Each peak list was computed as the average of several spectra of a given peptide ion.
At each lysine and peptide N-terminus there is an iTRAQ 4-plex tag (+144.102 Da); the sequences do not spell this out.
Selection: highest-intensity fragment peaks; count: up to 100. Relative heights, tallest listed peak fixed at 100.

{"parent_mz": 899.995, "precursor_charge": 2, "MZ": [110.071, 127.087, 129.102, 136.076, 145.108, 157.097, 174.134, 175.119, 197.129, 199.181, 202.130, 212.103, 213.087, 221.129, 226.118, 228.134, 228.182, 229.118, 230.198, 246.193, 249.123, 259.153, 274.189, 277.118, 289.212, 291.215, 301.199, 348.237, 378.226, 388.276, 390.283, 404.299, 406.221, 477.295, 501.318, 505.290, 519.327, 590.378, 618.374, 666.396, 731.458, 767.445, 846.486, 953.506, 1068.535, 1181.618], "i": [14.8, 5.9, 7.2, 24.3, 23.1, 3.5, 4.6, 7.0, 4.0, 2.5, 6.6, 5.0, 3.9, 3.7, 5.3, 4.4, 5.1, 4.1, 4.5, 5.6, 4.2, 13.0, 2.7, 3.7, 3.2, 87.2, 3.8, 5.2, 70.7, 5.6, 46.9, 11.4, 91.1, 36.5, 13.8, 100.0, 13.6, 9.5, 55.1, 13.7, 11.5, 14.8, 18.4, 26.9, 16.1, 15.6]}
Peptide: GGFVLLDGETFEVK [99%]
Chemical formula: C78[13C]6H131N17[15N]2O24
Explained intensity: 84%
Residues whose order the peaks leave open: G8-E9
Fragment ions: 505.290: b4; 406.221: b3; 291.215: y1; 378.226: a3; 618.374: b5; 390.283: y2; 477.295: a4; 953.506: y7; 145.108: cleaved tag; 846.486: b7; 1068.535: y8; 1181.618: y9; 767.445: y5; 501.318: y3-H2O; 666.396: y4; 519.327: y3; 259.153: b2; 731.458: b6; 590.378: a5; 202.130: b1; 174.134: a1; 249.123: int TF; 229.118: int LD; 221.129: int TF-CO; 277.118: int FE; 274.189: y1-NH3

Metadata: Organism(s): Plasmodium falciparum. The peptide ions were fragmented by HCD.